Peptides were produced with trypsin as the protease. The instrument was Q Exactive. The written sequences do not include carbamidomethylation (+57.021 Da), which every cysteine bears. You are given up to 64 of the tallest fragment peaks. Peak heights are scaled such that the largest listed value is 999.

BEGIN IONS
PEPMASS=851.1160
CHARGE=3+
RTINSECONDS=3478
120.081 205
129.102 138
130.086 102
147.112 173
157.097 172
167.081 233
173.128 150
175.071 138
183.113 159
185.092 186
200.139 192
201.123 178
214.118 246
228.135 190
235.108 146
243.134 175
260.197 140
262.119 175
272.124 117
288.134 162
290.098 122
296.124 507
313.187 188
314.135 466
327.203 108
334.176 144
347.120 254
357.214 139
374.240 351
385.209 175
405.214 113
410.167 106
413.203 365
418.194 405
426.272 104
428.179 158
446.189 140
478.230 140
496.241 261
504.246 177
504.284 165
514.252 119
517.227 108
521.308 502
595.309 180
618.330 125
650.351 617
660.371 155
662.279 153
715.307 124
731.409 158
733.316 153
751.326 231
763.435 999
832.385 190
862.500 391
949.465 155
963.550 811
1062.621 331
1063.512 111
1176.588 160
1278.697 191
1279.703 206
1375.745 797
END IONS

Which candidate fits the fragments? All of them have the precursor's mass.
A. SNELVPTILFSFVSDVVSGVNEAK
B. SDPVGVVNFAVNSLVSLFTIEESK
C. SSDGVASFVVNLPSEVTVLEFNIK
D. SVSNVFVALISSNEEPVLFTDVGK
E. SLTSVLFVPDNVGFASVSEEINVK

SSDGVASFVVNLPSEVTVLEFNIK (C).

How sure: almost certain
Peak annotations:
imm. F: 120.081
y(1)-H2O: 129.102
y(1)-NH3: 130.086
y(1): 147.112
internal-GV: 157.097
internal-PS-H2O: 167.081
internal-VT-CO: 173.128
b(2): 175.071
internal-VT-H2O: 183.113
internal-PS: 185.092
internal-NL-CO: 200.139
internal-VT: 201.123
internal-VN: 214.118
internal-NL: 228.135
internal-SF: 235.108
internal-LE: 243.134
y(2): 260.197
internal-FN: 262.119
internal-DGV: 272.124
b(3): 290.098
internal-PSE-H2O: 296.124
internal-VVN: 313.187
internal-PSE: 314.135
internal-VNL: 327.203
internal-SFV: 334.176
b(4): 347.120
y(3)-NH3: 357.214
y(3): 374.240
internal-VASF: 405.214
internal-PSEV: 413.203
a(5): 418.194
internal-VVNL: 426.272
b(5)-H2O: 428.179
b(5): 446.189
internal-LEFN: 504.246
y(4)-NH3: 504.284
internal-PSEVT: 514.252
b(6): 517.227
y(4): 521.308
y(5): 650.351
b(8)-H2O: 733.316
b(8): 751.326
y(6): 763.435
b(9)-H2O: 832.385
y(7): 862.500
b(10): 949.465
y(8): 963.550
y(9): 1062.621
b(11): 1063.512
b(12): 1176.588
y(11): 1278.697
y(11) 13C: 1279.703
y(12): 1375.745